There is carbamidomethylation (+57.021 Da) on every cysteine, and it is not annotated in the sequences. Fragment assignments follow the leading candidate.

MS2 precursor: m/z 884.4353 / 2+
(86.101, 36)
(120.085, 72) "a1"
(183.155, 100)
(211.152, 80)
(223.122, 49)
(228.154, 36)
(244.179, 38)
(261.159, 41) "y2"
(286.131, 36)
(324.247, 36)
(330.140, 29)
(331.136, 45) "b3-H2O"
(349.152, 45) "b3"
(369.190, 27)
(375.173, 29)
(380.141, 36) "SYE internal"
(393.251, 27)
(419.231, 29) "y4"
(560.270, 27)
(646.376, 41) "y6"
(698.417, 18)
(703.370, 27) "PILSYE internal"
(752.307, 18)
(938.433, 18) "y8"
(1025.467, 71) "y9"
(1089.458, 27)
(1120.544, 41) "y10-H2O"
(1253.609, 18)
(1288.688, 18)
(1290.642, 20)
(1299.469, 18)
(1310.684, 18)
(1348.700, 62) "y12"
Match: FSNAPILSYELNASNK 90%
Mods: none
Molecular formula: C79H122N20O26
Mass error: -15.8 ppm
Intensity explained: 43%
Cleavages seen: 7 of 15
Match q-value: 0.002
Measured neutral mass: 1766.856 Da

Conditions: Recorded for this sample: organism: Helicobacter pylori. For digestion, trypsin was used.